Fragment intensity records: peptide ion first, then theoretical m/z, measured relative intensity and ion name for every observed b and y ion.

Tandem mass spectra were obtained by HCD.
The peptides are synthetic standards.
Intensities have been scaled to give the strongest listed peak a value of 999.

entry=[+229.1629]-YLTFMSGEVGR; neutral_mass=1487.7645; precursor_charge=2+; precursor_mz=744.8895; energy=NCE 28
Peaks
331.209/999 <y3>
393.234/969 <b1>
1158.570/749 <b8>
1096.546/619 <y10>
506.318/579 <b2>
983.461/549 <y9>
607.365/430 <b3>
175.119/350 <y1>
882.414/340 <y8>
735.345/310 <y7>
754.434/280 <b4>
885.474/280 <b5>
604.305/190 <y6>
1314.660/190 <b10>
972.506/150 <b6>
1257.639/150 <b9>
517.273/130 <y5>
1029.528/110 <b7>
232.140/80 <y2>
460.251/40 <y4>

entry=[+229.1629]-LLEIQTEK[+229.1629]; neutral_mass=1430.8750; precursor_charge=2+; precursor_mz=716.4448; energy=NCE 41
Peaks
585.381/999 <b3>
343.254/819 <b1>
456.338/440 <b2>
376.276/430 <y1>
606.366/320 <y3>
698.465/250 <b4>
734.425/220 <y4>
826.524/200 <b5>
505.318/190 <y2>
847.509/170 <y5>
1089.635/120 <y7>
976.551/110 <y6>
927.571/60 <b6>
1056.614/30 <b7>

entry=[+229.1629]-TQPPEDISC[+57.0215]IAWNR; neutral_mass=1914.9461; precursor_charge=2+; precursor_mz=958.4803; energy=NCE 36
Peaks
1457.684/999 <y12>
459.276/889 <b2>
1019.509/579 <y8>
331.218/569 <b1>
729.346/360 <y12++>
1360.631/360 <y11>
897.452/320 <b6>
175.119/190 <y1>
1134.536/160 <y9>
906.425/140 <y7>
546.278/110 <y4>
1441.719/90 <b11>
475.241/50 <y3>
819.393/50 <y6>
1010.536/50 <b7>
1585.743/50 <y13>
1741.842/50 <b13>
680.819/40 <y11++>
289.162/30 <y2>
556.329/30 <b3>

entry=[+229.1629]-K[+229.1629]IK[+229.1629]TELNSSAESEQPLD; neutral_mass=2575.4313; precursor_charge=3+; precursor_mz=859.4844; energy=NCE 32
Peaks
344.182/999 <y3>
1117.136/859 <b14++>
1053.106/659 <b13++>
945.069/529 <b11++>
880.548/290 <b10++>
988.585/280 <b12++>
845.029/260 <b9++>
247.129/240 <y2>
757.997/210 <b7++>
801.513/160 <b8++>
644.434/120 <b5++>
529.389/40 <b3++>
472.240/30 <y4>
579.913/30 <b4++>
700.512/30 <b2>
294.218/10 <b1++>

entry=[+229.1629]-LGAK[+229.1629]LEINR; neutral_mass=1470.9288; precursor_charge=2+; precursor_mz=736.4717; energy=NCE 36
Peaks
175.119/999 <y1>
1297.824/989 <b8>
1129.689/939 <y8>
402.246/839 <y3>
343.254/719 <b1>
1070.697/709 <b6>
535.852/589 <b6++>
649.416/569 <b8++>
592.394/290 <b7++>
471.313/270 <b3>
565.348/260 <y8++>
644.373/250 <y5>
828.571/230 <b4>
400.276/220 <b2>
289.162/190 <y2>
941.655/190 <b5>
1072.668/180 <y7>
1001.630/160 <y6>
1183.781/160 <b7>
531.289/150 <y4>
501.319/90 <y6++>

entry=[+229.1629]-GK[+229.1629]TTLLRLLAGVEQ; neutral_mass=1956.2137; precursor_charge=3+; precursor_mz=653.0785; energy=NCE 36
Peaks
792.024/999 <b11++>
147.076/950 <y1>
906.080/721 <b13++>
841.558/622 <b12++>
763.513/213 <b10++>
480.318/164 <b5++>
727.995/164 <b9++>
276.119/147 <y2>
423.776/115 <b4++>
614.911/98 <b7++>
536.860/82 <b6++>
322.728/66 <b2++>
373.252/66 <b3++>
671.453/66 <b8++>
503.246/33 <y5>
836.022/33 <y13++>
885.515/33 <y8>
998.599/33 <y9>
1111.683/33 <y10>
1313.779/33 <y12>
375.187/16 <y3>
432.209/16 <y4>
1072.713/16 <b6>
1212.731/16 <y11>

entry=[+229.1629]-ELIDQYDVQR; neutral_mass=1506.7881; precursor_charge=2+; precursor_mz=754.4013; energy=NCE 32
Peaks
402.246/999 <y3>
700.408/871 <b4>
1106.557/743 <b7>
808.395/692 <y6>
175.119/538 <y1>
359.213/538 <b1>
472.297/359 <b2>
585.381/359 <b3>
828.466/282 <b5>
923.422/230 <y7>
1149.590/230 <y9>
1036.506/179 <y8>
1205.625/154 <b8>
1333.684/154 <b9>
991.530/102 <b6>
303.178/51 <y2>
517.273/51 <y4>
680.336/51 <y5>

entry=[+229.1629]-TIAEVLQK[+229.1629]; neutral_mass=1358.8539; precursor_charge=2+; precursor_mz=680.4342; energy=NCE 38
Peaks
644.382/999 <b4>
331.218/899 <b1>
376.276/779 <y1>
743.450/709 <b5>
617.418/659 <y3>
444.302/589 <b2>
504.334/589 <y2>
916.567/450 <y6>
515.339/440 <b3>
716.487/440 <y4>
856.534/400 <b6>
1029.651/280 <y7>
845.529/260 <y5>
984.593/190 <b7>

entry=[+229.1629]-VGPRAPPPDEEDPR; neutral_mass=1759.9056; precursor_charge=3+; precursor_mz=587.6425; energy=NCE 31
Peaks
745.378/999 <b12++>
272.172/699 <y2>
558.822/90 <b9++>
175.119/40 <y1>
687.864/30 <b11++>
320.211/20 <b4++>
623.343/20 <b10++>
329.239/10 <b1>
452.782/10 <b7++>
710.451/10 <b5>

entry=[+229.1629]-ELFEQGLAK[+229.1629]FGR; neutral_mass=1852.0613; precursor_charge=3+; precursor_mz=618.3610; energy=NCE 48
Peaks
359.213/999 <b1>
472.297/829 <b2>
619.365/460 <b3>
748.408/320 <b4>
175.119/290 <y1>
933.488/160 <b6>
379.209/130 <y3>
232.140/110 <y2>
876.466/90 <b5>
807.504/80 <y5>
977.609/80 <y7>
553.338/50 <y8++>
1105.668/50 <y8>
489.308/40 <y7++>
691.393/40 <y10++>
1046.572/40 <b7>
1234.711/40 <y9>
368.737/30 <y4++>
404.256/30 <y5++>
736.467/30 <y4>
747.935/30 <y11++>
1117.609/30 <b8>
460.798/20 <y6++>
1381.779/20 <y10>
839.982/10 <b11++>
920.588/10 <y6>

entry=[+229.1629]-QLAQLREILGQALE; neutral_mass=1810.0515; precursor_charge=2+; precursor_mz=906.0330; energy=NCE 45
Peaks
358.229/999 <b1>
670.409/689 <b4>
542.350/519 <b3>
471.313/480 <b2>
740.446/270 <b11++>
783.493/250 <b5>
148.060/170 <y1>
534.822/170 <b7++>
261.145/130 <y2>
676.417/110 <b10++>
591.364/90 <b8++>
647.906/80 <b9++>
1141.658/60 <y10>
1294.804/40 <b9>
1351.826/40 <b10>
1453.837/40 <y13>

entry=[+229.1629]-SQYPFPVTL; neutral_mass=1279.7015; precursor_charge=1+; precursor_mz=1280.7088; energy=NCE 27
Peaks
608.324/999 <b3>
852.445/480 <b5>
445.261/300 <b2>
429.271/220 <y4>
673.392/190 <y6>
1048.567/110 <b7>
705.377/80 <b4>
836.455/70 <y7>
317.202/60 <b1>
1149.614/30 <b8>
233.150/20 <y2>
576.339/20 <y5>
949.498/10 <b6>

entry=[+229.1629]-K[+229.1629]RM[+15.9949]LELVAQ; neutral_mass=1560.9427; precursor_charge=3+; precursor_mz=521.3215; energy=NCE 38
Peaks
147.076/999 <y1>
623.391/789 <b6++>
566.849/765 <b5++>
218.114/518 <y2>
672.926/345 <b7++>
708.444/86 <b8++>
372.268/37 <b2++>
502.328/25 <b4++>